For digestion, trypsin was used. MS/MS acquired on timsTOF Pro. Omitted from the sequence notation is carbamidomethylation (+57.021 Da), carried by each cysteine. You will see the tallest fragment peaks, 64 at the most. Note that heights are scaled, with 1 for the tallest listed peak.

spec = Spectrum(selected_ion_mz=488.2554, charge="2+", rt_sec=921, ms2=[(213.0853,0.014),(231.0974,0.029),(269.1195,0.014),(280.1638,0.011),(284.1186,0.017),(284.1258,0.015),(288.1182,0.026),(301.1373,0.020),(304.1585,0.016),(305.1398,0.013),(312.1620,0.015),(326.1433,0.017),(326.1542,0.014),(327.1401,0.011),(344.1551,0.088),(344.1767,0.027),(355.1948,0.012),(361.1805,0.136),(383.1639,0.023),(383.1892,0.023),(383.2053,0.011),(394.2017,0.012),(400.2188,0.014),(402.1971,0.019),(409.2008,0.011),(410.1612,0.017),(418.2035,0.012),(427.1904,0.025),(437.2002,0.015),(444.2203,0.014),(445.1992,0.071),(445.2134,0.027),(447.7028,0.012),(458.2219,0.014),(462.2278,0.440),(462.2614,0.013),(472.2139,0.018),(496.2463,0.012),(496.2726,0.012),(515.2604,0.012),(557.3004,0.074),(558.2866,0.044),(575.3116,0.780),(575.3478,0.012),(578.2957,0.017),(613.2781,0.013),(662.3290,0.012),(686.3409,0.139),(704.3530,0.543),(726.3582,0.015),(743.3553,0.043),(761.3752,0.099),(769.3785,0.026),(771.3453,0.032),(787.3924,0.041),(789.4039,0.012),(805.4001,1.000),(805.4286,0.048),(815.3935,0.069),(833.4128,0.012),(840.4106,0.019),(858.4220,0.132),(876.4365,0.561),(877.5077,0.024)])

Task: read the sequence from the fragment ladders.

Precursor (2+) at m/z 488.2554: neutral mass 974.496 Da.

The y series is read from the C-terminus and starts from water plus a proton (19.018):
y2 304.1585: +285.1407 = a gap that could be E + R, or V + W
y3 361.1805: +57.0220 = G
y4 462.2278: +101.0473 = T
y5 575.3116: +113.0838 = L/I
y6 704.3530: +129.0414 = E
y7 805.4001: +101.0471 = T
y8 876.4365: +71.0364 = A
Last y ion to MH+: 99.07 = V

The steps fix VATELTG(285.1407 Da), where a mass stands for residues that they leave open. Any L could be I.

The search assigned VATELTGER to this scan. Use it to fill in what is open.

285.1407: ER, 285.144 by calculation
The peptide's calculated mass is 974.503 Da.

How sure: 0.99
Peak identities:
805.4001	y7
575.3116	y5
876.4365	y8
704.3530	y6
462.2278	y4
686.3409	y6-H2O
361.1805	y3
858.4220	y8-H2O
344.1551	y3-NH3
557.3004	y5-H2O
445.1992	y4-NH3
558.2866	y5-NH3
787.3924	y7-H2O
231.0974	int(TE)
344.1767	int(TEL)
288.1182	int(TGE)
383.1892	b4-H2O
304.1585	y2
213.0853	int(TE-H2O)
444.2203	y4-H2O
496.2726	b5-H2O
394.2017	y7-H2O^2+